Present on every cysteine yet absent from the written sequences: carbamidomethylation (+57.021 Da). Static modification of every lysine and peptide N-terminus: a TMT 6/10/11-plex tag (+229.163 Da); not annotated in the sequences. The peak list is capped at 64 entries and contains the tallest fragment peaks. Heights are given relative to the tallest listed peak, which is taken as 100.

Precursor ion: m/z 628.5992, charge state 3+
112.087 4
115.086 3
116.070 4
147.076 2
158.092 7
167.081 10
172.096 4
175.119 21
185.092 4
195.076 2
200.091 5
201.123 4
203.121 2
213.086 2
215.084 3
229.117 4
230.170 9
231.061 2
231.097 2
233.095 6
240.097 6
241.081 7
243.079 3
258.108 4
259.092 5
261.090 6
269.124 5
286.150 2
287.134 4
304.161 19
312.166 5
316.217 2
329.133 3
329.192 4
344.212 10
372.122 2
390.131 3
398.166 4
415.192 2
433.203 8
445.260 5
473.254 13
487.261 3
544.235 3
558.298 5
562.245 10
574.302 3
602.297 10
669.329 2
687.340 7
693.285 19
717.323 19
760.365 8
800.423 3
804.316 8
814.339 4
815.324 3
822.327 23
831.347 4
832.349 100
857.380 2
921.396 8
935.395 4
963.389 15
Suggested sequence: NEEDDMVEMEEER
Posterior probability: 99%
Chemical formula: C71[13C]4H119N18[15N]O33S2
Calculated mass: 1882.7764 Da
Protein: Nucleobindin-2 (NUCB2, P80303)
Protein positions: 282-294
Species: Homo sapiens
Measured neutral mass: 1882.776 Da
Stretches of unproven order: none
Peak labels:
  175.119 y1
  304.161 y2
  433.203 y3
  562.245 y4
  693.285 y5
  822.327 y6
  921.396 y7
  344.212 b1
  473.254 b2
  602.297 b3
  717.323 b4
  832.349 b5
  963.389 b6
  158.092 y1-17
  286.150 y2-18
  287.134 y2-17
  415.192 y3-18
  544.235 y4-18
  804.316 y6-18
  814.339 b5-18
  815.324 b5-17
  316.217 a1
  445.260 a2
  574.302 a3
  935.395 a6
  201.123 internal VE-28
  229.117 internal VE
  231.061 internal DD
  231.097 internal EE-28
  233.095 internal EM-28
  241.081 internal EE-18
  243.079 internal EM-18
  259.092 internal EE
  261.090 internal EM
  372.122 internal EME-18
  390.131 internal EME
  112.087 immonium R-17
  230.170 tag ion

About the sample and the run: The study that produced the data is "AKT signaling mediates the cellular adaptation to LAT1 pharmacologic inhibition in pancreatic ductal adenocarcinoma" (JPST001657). The biological material was derived from Homo sapiens. Sample conditions: strain: MIA PaCa-2; material: cells. Digest: trypsin. Mass spectrometer: Q Exactive.